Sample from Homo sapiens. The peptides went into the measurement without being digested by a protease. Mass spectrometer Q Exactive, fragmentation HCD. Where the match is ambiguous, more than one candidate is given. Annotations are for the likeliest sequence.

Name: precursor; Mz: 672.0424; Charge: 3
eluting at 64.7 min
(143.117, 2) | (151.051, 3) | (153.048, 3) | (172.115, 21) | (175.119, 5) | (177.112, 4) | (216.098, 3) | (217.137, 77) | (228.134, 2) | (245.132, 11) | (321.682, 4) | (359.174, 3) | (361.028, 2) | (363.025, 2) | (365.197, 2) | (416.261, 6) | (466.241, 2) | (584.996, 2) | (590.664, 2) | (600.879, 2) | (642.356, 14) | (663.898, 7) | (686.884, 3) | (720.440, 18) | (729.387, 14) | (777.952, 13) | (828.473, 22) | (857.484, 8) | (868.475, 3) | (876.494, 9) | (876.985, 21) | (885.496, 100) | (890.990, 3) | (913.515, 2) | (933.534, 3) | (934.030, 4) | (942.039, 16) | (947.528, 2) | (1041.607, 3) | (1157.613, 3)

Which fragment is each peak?
175.119 [y1+] | 216.098 [internal NT] | 217.137 [a2+] | 228.134 [internal IN] | 245.132 [b2+] | 321.682 [y5++] | 359.174 [b3+] | 365.197 [y6++] | 416.261 [y3+] | 466.241 [b8++] | 590.664 [y15+++] | 642.356 [y5+] | 663.898 [y11++] | 686.884 [b12++] | 720.440 [y12++] | 729.387 [y6+] | 777.952 [y13++] | 828.473 [y14++] | 857.484 [y7+] | 876.494 [y15-H2O++] | 876.985 [y15-NH3++] | 885.496 [y15++] | 942.039 [y16++]

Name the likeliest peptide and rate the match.
#1 MINTDLSRILKSPEIQR (0.99)